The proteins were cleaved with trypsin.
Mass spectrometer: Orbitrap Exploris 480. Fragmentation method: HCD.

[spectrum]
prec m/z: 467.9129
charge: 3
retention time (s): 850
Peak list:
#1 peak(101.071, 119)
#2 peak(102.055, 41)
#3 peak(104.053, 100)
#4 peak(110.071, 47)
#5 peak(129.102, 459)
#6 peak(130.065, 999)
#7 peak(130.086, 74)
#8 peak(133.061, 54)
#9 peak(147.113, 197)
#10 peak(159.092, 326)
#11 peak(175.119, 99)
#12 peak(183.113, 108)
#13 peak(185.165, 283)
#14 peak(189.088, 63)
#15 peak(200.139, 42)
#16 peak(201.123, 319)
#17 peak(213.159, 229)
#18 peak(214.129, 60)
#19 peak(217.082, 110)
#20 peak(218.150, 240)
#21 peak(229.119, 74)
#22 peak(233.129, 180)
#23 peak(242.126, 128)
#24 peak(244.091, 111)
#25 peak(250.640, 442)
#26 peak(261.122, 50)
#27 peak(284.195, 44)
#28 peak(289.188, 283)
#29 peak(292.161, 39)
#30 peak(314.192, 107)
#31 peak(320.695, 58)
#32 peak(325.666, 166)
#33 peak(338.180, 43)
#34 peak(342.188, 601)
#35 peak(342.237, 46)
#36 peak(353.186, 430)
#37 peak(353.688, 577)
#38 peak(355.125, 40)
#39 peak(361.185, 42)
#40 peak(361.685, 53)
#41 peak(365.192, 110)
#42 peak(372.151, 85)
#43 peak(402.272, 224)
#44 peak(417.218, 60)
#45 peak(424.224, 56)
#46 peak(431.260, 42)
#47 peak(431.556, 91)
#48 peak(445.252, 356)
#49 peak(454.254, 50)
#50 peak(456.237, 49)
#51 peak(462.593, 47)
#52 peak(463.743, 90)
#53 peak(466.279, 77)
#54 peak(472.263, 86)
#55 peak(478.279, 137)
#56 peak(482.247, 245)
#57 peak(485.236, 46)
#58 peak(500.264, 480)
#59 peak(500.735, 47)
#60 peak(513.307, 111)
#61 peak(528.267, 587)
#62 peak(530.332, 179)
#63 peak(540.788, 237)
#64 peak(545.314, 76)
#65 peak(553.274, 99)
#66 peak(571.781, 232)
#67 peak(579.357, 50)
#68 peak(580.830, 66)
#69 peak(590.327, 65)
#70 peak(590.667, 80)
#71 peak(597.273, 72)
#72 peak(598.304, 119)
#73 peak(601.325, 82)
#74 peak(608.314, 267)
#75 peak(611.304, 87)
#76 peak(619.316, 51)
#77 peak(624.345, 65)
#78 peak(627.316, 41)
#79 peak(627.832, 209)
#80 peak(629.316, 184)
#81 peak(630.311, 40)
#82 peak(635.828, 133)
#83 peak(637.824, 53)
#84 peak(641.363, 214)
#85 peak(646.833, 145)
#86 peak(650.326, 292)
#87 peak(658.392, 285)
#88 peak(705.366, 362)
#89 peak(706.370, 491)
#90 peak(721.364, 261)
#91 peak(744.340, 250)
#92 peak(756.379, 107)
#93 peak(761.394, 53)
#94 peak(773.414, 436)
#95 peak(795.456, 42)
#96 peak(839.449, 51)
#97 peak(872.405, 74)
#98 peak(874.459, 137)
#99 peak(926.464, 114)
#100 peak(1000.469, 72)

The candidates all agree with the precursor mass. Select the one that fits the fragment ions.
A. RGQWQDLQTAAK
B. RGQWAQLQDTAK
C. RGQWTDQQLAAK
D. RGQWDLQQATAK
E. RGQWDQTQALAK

Choice C (RGQWTDQQLAAK). Matched b and y ion counts: 7 for A, 7 for B, 16 for C, 7 for D and 11 for E.

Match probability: 99%
Peak labels:
mz,ion
101.071,imm Q
129.102,y1-H2O
130.086,y1-NH3
147.113,y1
159.092,imm W
200.139,y2-H2O
201.123,y2-NH3
214.129,b2
218.150,y2
289.188,y3
314.192,a3
342.188,b3
372.151,int(DQQ)
402.272,y4
485.236,int(DQQL)
500.735,b8^2
513.307,y5-NH3
528.267,b4
530.332,y5
601.325,a5
611.304,b5-H2O
619.316,b11-H2O^2
629.316,b5
641.363,y6-NH3
658.392,y6
744.340,b6
756.379,y7-NH3
773.414,y7
872.405,b7
874.459,y8
1000.469,b8
Probably mixed in: VIAPGSAYR, 2+, precursor 467.26. Ions: y1 175.119, b2 213.159, b3 284.195, y2 338.180, y5 553.274, y6 650.326, y7 721.364